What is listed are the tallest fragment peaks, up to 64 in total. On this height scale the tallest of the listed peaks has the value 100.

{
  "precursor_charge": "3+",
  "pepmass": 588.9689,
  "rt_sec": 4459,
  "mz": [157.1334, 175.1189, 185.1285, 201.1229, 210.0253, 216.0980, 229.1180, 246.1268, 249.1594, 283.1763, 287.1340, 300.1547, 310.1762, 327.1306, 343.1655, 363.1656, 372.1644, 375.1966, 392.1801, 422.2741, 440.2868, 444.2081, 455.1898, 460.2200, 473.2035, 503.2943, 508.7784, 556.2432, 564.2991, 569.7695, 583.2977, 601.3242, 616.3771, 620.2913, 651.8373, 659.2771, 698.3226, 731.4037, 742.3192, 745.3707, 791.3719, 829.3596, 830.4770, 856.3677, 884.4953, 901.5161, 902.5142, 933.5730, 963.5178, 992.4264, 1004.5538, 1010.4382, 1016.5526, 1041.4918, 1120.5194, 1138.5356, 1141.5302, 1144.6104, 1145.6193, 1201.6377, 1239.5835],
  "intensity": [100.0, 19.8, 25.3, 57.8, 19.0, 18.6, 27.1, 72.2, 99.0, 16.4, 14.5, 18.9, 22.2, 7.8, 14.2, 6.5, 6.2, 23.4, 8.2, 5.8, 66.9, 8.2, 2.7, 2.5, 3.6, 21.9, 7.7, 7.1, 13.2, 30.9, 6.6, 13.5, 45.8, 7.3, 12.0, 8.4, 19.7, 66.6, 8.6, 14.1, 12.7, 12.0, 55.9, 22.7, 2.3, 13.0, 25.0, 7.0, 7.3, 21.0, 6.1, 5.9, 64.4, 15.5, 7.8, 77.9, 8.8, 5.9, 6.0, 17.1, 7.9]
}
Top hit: YLDATGQWVDLKAER [almost certain]
Calculated monoisotopic mass: 1763.8842 Da
Intensity explained: 39%
Cleavages seen: 11 of 14
Source protein: Complement C4 (LOC106612870, A0A1S3T028)
Position in protein: 1019-1033
Species: Salmo salar
Neutral mass: 1763.885 Da
Order taken from the database: Y1-D3, A13-E14
Assigned peaks: a2 (249.16); y6 (731.40); y8 (1016.55); y7 (830.48); y5 (616.38); y3 (375.20); y4 (503.29); y1 (175.12); internal-LDA (300.15); y10 (1201.64); y2-17 (287.13); y10^2 (601.32); y9-17^2 (564.30); y11^2 (651.84); b3 (392.18); y8^2 (508.78); prec-17^3 (583.30); internal-GQW (372.16); y9 M+1 (1145.62); y9 (1144.61)

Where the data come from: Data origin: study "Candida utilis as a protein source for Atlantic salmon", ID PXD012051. Species of origin: Salmo salar. Experimental condition: material: blood plasma. The digest was prepared with trypsin. Instrument of acquisition: Q Exactive.